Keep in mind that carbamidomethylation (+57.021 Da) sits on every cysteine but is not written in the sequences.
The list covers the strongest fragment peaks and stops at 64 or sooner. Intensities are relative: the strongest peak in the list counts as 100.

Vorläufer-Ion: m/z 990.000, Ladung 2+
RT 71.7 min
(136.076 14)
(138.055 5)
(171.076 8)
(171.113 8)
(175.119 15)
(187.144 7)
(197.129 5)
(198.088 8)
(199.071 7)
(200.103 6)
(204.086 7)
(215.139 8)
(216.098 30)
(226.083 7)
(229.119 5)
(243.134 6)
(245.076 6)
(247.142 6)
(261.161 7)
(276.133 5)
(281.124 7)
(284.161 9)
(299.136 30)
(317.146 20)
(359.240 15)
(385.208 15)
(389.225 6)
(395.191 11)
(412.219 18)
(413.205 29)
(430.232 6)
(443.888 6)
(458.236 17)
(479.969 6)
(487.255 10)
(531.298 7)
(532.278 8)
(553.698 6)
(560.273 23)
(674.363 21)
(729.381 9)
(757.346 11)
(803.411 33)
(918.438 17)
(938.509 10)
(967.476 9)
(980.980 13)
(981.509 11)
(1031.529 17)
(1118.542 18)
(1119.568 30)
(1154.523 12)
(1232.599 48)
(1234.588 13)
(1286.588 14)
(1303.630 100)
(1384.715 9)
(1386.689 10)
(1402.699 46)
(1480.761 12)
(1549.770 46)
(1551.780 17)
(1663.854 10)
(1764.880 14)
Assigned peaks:
* 175.119 = y1 +R
* 359.240 = y3 +AI
* 674.363 = y5 +WE
* 803.411 = y6 +E
* 918.438 = y7 +D
* 1031.529 = y8 +I
* 1118.542 = y9 +S
* 1232.599 = y10 +N
* 1303.630 = y11 +A
* 1402.699 = y12 +V
* 1549.770 = y13 +F
* 216.098 = b2 +QS
* 317.146 = b3 +T
* 430.232 = b4 +L
* 1286.588 = y11-17
* 198.088 = b2-18
* 199.071 = b2-17
* 299.136 = b3-18
* 412.219 = b4-18
* 413.205 = b4-17
* 560.273 = b5-17
* 980.980 = precursor-18^2
* 171.113 = internal VA
* 187.144 = internal TL-28
* 197.129 = internal TL-18
* 215.139 = internal TL
* 229.119 = internal ID
* 245.076 = internal DE
* 261.161 = internal LF
Candidate sequences:
1) QSTLFVANSIDEWEAIR (0.99)
Molecular formula: C88H135N23O29; Monoisotopic mass: 1977.9796 Da; Explained intensity: 64%; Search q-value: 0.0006; Residues the ladder does not order: Q1-S2, W13-E14, A15-I16

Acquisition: Protein cleavage by trypsin. Fragment ions were generated by HCD.